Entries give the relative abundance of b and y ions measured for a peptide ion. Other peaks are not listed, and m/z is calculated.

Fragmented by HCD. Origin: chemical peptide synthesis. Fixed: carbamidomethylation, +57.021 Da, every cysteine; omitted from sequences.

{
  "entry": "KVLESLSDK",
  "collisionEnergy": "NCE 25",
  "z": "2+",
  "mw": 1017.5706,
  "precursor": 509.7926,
  "x": [147.113, 228.171, 262.140, 341.255, 349.172, 396.211, 445.745, 462.256, 470.297, 549.288, 557.329, 670.413, 678.330, 757.445, 791.415, 872.472, 890.483],
  "height": [91, 136, 46, 54, 70, 7, 4, 24, 38, 141, 14, 35, 178, 27, 1000, 137, 627],
  "annotation": ["y1", "b2", "y2", "b3", "y3", "y7^2", "y8^2", "y4", "b4", "y5", "b5", "b6", "y6", "b7", "y7", "b8", "y8"]
}

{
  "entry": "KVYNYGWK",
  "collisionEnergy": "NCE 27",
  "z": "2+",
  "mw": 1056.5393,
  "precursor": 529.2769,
  "x": [147.113, 228.171, 333.192, 363.184, 390.214, 391.234, 456.224, 553.277, 667.320, 668.340, 725.362, 830.383, 911.441, 929.452],
  "height": [156, 91, 63, 6, 85, 24, 8, 83, 111, 42, 55, 1000, 119, 676],
  "annotation": ["y1", "b2", "y2", "b6^2", "y3", "b3", "b7^2", "y4", "y5", "b5", "b6", "y6", "b7", "y7"]
}

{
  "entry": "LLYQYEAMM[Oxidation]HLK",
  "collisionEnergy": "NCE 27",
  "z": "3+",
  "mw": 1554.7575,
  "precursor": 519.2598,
  "x": [147.113, 227.175, 260.197, 373.688, 397.256, 438.209, 518.297, 519.741, 583.770, 665.302, 675.332, 721.844, 746.369, 875.411, 1038.475, 1166.533],
  "height": [111, 351, 84, 24, 85, 30, 25, 191, 165, 1000, 114, 284, 252, 224, 727, 26],
  "annotation": ["y1", "b2", "y2", "y6^2", "y3", "y7^2", "b4", "y8^2", "y9^2", "y10^2", "y5", "y11^2", "y6", "y7", "y8", "y9"]
}

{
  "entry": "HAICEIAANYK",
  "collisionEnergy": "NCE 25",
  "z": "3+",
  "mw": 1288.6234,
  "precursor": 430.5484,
  "x": [147.113, 209.103, 241.613, 283.650, 306.134, 310.176, 322.187, 362.676, 424.219, 482.218, 495.256, 566.293, 611.261, 679.377, 724.345, 808.420],
  "height": [81, 77, 41, 42, 77, 52, 151, 11, 125, 265, 244, 1000, 752, 161, 77, 33],
  "annotation": ["y1", "b2", "b4^2", "y5^2", "b5^2", "y2", "b3", "b6^2", "y3", "b4", "y4", "y5", "b5", "y6", "b6", "y7"]
}

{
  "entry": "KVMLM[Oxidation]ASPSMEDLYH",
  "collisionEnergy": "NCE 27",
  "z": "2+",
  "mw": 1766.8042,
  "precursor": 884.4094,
  "x": [156.077, 319.140, 359.211, 432.224, 668.801, 676.294, 690.368, 777.400, 991.419, 1078.451, 1149.488, 1409.608],
  "height": [1000, 199, 51, 52, 82, 48, 51, 114, 227, 119, 81, 56],
  "annotation": ["y1", "y2", "b3", "y3", "b12^2", "y5", "b6", "b7", "y8", "y9", "y10", "y12"]
}